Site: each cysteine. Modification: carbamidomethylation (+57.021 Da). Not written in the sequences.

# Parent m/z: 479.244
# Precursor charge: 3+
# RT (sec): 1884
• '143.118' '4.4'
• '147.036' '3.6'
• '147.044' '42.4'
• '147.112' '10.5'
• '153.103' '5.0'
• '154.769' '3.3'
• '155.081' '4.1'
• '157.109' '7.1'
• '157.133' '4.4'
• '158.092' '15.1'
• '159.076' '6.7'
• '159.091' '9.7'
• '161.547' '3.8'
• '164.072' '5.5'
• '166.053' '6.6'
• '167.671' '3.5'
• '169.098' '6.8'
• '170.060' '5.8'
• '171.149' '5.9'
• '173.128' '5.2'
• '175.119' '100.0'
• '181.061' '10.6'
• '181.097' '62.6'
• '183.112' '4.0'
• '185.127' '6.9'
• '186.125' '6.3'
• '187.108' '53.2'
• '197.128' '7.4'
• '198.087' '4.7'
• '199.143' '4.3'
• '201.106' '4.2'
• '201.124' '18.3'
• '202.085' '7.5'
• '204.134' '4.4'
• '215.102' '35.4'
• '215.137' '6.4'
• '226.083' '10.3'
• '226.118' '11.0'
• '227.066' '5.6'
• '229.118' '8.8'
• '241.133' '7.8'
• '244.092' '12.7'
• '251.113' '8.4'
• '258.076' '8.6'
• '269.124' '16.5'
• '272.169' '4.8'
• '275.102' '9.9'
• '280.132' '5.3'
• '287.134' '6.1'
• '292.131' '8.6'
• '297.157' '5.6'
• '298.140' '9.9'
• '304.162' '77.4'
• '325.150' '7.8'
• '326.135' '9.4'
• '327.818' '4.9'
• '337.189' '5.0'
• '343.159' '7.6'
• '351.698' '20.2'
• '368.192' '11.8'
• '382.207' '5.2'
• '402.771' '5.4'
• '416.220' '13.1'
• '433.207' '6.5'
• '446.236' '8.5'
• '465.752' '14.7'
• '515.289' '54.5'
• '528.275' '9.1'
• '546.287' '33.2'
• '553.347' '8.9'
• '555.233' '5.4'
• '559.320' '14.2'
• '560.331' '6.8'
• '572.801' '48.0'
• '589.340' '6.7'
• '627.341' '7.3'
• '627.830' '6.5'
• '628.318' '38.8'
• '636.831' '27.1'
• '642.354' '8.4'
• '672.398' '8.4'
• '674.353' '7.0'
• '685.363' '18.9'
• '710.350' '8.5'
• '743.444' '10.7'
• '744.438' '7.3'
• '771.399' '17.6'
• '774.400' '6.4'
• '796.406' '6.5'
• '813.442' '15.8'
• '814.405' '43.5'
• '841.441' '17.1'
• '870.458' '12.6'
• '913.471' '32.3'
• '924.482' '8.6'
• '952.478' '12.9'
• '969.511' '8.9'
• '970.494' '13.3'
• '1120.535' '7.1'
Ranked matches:
  YQDVVERLEER - 0.99
PTMs: none | Molecular formula: C61H98N18O22 | Explained intensity: 54% | Backbone bonds with an ion: 10 of 10 | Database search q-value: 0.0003 | Taxon: Madurella mycetomatis | Precursor neutral mass: 1434.710 Da | Residues the ladder does not order: none
Peak labels: 157.109 (y1-H2O); 158.092 (y1-NH3); 171.149 (int VV-CO); 175.119 (y1); 187.108 (int DV-CO); 199.143 (int VV); 201.124 (int VE-CO); 215.102 (int DV); 229.118 (int VE); 244.092 (int QD); 275.102 (b2-NH3); 287.134 (y2-NH3); 292.131 (b2); 304.162 (y2); 343.159 (int QDV); 351.698 (y5 2+); 382.207 (y9 3+); 416.220 (y6 2+); 433.207 (y3); 465.752 (y7 2+); 515.289 (y8 2+); 528.275 (y4-H2O); 546.287 (y4); 572.801 (y9 2+); 627.830 (y10-H2O 2+); 628.318 (y10-NH3 2+); 636.831 (y10 2+); 685.363 (y5-NH3); 814.405 (y6-NH3); 913.471 (y7-NH3)

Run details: Sample organism: Madurella mycetomatis. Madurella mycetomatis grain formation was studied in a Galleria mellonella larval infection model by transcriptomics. Sample details: strain: MM55; material: mycelia; treatment: iron limitation; time: 7 days; medium: iron-deplete yeast nitrogen base with glucose and glutamine, pH 6.5; extract: SDS lysate, FASP tryptic digest. The sample was digested using trypsin. The measurements used Q Exactive as the mass spectrometer and HCD for fragmentation.